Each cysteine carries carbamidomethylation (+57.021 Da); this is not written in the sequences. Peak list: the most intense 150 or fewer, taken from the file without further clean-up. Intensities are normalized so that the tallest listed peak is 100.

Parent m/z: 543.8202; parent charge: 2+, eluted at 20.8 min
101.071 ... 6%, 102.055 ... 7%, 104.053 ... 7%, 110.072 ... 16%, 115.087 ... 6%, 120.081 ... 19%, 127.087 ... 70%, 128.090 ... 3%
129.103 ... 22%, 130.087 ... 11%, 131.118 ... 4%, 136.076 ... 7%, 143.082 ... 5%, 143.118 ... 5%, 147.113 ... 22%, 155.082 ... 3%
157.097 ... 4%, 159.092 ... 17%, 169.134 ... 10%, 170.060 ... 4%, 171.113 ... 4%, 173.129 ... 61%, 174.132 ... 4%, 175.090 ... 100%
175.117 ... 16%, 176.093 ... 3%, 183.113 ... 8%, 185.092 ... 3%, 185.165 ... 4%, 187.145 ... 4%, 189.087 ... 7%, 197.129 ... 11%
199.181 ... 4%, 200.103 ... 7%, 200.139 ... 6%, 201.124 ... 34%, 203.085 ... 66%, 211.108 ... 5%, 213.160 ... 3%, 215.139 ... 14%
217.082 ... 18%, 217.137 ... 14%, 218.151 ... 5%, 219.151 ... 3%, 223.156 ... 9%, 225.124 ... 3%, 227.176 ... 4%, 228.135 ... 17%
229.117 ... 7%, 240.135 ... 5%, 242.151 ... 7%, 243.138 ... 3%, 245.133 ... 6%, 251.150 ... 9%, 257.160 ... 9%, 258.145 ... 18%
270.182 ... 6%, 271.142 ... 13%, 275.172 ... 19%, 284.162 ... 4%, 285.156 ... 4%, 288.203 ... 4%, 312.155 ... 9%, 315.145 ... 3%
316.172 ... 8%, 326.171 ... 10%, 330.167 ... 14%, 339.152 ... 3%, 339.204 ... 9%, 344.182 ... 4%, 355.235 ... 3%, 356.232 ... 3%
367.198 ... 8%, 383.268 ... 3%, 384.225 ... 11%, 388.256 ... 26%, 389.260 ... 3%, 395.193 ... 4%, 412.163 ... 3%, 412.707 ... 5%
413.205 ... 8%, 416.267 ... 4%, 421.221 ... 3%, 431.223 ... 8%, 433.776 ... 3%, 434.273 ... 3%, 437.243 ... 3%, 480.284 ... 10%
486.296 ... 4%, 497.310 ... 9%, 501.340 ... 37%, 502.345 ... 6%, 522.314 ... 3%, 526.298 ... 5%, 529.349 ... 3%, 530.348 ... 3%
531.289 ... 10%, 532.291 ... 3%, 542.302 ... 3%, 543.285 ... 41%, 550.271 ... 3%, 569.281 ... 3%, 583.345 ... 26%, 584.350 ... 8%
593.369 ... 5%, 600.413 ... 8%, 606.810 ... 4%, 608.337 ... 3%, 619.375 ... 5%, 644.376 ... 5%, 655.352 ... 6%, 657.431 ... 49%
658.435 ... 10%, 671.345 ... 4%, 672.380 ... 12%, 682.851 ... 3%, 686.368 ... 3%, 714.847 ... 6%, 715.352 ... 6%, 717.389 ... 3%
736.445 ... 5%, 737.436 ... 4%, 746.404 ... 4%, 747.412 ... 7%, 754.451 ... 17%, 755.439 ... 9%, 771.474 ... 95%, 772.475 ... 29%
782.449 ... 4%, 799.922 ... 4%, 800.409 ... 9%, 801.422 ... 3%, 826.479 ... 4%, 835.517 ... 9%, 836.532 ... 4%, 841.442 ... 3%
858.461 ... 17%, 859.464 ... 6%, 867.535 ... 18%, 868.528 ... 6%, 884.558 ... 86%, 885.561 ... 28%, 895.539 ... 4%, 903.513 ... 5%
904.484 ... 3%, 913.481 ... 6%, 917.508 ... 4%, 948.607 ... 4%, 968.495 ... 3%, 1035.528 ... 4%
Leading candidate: AMLNGVLLQK (0.99)
Modifications: none; Calculated mass: 1085.6267 Da; Mass error: -0.8 ppm; Explained intensity: 49%; Bonds covered: 8 of 9; Observed mass: 1085.626 Da; Order not fixed by the main ion series: A1-M2
Peak assignments:
a2	175.09
y7	771.47
y8	884.56
b2	203.09
y6	657.43
y4	501.34
y7 M+1	772.48
y8 M+1	885.56
y3	388.26
y1	147.11
y1-H2O	129.10
y2	275.17
y8-NH3	867.54
y2-NH3	258.15
internal-LN	228.14
y7-NH3	754.45
internal-ML-CO	217.14
internal-NGV	271.14
y1-NH3	130.09
internal-LNGV	384.23
y6 M+1	658.44
y2-H2O	257.16
y5	600.41
b3	316.17
imm M	104.05
internal-LQ	242.15
internal-ML	245.13
imm Q	101.07
internal-LN-CO	200.14
internal-GVL	270.18
y4 M+1	502.35
internal-LL	227.18
internal-GV	157.10
internal-LNG	285.16
internal-LL-CO	199.18
internal-VL-CO	185.17
internal-LLQ	355.24
internal-VL	213.16
y3 M+1	389.26
b6-NH3	569.28
a2 M+1	176.09
internal-GVLL	383.27

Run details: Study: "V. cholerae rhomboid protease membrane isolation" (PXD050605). The biological material was derived from Vibrio cholerae O1 biovar El Tor str. N16961. Cells lysed by French Press, membranes pelleted by ultracentrifugation, SDS-PAGE gel cut into 10 bands, in-gel trypsin digestion, nanoLC-MS/MS on Orbitrap Fusion Lumos, data-dependent acquisition. Sample conditions: strain: N16961; material: membrane fraction; fraction: gel band 10. Protease: trypsin. The measurements were made on Orbitrap Fusion Lumos.